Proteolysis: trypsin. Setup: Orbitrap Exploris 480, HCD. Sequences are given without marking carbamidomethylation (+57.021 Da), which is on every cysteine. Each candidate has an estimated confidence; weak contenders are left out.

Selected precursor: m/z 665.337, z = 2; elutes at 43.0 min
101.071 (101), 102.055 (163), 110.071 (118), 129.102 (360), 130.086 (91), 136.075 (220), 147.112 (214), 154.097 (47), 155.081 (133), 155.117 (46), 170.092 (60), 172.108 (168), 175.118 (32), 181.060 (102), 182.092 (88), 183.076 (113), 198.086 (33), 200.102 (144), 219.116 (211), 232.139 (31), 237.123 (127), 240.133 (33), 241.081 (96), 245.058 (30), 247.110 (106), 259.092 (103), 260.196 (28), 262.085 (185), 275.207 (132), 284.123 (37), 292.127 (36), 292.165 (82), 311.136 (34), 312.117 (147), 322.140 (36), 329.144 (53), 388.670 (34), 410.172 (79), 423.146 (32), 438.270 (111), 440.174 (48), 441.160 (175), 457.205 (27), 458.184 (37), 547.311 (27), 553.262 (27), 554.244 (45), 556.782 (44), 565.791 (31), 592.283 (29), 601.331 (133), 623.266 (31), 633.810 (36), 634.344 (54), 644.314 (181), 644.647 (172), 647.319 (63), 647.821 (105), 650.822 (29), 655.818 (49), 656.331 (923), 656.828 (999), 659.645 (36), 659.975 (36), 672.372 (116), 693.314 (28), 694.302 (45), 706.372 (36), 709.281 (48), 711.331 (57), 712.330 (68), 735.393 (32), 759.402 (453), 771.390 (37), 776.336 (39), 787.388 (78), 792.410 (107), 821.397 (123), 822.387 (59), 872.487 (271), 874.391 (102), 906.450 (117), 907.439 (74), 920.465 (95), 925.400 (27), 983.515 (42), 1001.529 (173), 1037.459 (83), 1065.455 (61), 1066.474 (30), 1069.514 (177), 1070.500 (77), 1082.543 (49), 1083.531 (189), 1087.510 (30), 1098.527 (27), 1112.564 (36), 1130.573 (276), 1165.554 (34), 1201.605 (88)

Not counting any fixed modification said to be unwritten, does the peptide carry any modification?
The answer is no.

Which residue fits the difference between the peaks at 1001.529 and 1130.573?
Here the gap is 129.044, a match for glutamate (E) with its residue mass of 129.043.

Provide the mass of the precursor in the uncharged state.
Take the m/z, subtract 1.00728, multiply what remains by 2, and you get 1328.659 Da.

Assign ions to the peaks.
a(1) 101.071 | Imm-E 102.055 | y(1)-H2O 129.102 | y(1)-NH3 130.086 | Imm-Y 136.075 | y(1) 147.112 | a(2) 172.108 | b(2)-H2O 182.092 | b(2)-NH3 183.076 | b(2) 200.102 | int(EE-H2O) 241.081 | int(EE) 259.092 | y(2) 275.207 | int(YK) 292.165 | b(3)-H2O 311.136 | b(3)-NH3 312.117 | int(SAY) 322.140 | b(3) 329.144 | y(3) 438.270 | b(4)-H2O 440.174 | b(4)-NH3 441.160 | b(4) 458.184 | b(5)-H2O 553.262 | b(5)-NH3 554.244 | y(9)-H2O^2 556.782 | y(9)^2 565.791 | b(10)^2 592.283 | y(4) 601.331 | precursor-H2O^2 656.331 | precursor-NH3^2 656.828 | y(5) 672.372 | b(7)-H2O 711.331 | y(6) 759.402 | y(7) 872.487 | b(8)-H2O 874.391 | y(8)-H2O 983.515 | y(8) 1001.529 | b(9)-H2O 1037.459 | y(9)-H2O 1112.564 | y(9) 1130.573 | b(10)-H2O 1165.554 | y(10) 1201.605

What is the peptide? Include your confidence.
QAEELSAYYKK - 99%
Another precursor seems to contribute: NM(ox)YNGTSGTELK (2+, m/z 665.80): y(2) 260.196 | b(2) 262.085 | y(5) 547.311 | y(6) 634.344 | y(8) 792.410 | y(9) 906.450 | y(10) 1069.514